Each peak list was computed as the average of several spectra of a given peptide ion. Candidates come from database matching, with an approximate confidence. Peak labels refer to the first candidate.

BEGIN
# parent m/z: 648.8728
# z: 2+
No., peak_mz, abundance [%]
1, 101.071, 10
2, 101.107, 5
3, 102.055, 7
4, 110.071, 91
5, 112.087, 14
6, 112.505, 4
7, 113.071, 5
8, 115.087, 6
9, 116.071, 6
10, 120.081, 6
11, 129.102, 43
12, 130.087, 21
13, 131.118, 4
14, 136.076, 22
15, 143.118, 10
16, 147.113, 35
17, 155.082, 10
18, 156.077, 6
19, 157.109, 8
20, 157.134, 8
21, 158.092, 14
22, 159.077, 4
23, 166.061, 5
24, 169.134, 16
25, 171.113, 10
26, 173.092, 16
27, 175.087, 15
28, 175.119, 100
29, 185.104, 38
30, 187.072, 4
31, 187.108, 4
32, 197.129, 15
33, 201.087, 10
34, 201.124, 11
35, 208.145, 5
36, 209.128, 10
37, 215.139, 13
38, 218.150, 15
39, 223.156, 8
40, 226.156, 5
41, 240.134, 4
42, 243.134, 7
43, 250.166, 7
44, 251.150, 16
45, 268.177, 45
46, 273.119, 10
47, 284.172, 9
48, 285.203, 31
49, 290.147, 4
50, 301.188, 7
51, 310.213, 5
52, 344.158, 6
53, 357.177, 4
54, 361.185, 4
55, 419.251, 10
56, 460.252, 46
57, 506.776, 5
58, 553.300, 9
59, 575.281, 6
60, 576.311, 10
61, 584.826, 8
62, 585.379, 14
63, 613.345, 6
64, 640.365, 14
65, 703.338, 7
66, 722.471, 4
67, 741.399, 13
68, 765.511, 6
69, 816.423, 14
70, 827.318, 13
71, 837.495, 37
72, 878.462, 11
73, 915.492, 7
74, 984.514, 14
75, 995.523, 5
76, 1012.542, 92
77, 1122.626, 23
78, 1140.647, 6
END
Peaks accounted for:
* 175.12 = y1
* 290.15 = y2
* 361.19 = y3
* 460.25 = y4
* 575.28 = y5
* 703.34 = y6
* 816.42 = y7
* 915.49 = y8
* 1012.54 = y9
* 506.78 = y9++
* 584.83 = y10++
* 285.20 = b2
* 722.47 = b6
* 837.50 = b7
* 419.25 = b7++
* 1122.63 = b10
* 157.11 = y1-H2O
* 158.09 = y1-NH3
* 273.12 = y2-NH3
* 344.16 = y3-NH3
* 995.52 = y9-NH3
* 576.31 = y10-NH3++
* 268.18 = b2-NH3
* 553.30 = b10-NH3++
* 101.11 = a1
* 640.37 = prec-NH3++
* 143.12 = int(VA-CO)
* 159.08 = int(AD-CO)
* 169.13 = int(PV-CO)
* 171.11 = int(VA)
* 187.07 = int(AD)
* 197.13 = int(PV)
* 310.21 = int(PVL)
* 357.18 = int(LQD)
* 101.07 = immonium Q
* 112.09 = immonium R-NH3
Peptide call: KRPVLQDVADR
Certainty: high, 99%
Modified residues: none; Chemical formula: C55H97N19O17; Calculated monoisotopic mass: 1295.7310 Da; Explained intensity: 52%; Bond coverage: 10 of 10; Protein: HTH-type transcriptional regulator GntR (gntR, P0ACP5); Location: 4-14; Taxon: Escherichia coli; Residues the ladder does not order: none

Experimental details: Organism(s): Escherichia coli. Fragmentation used: HCD.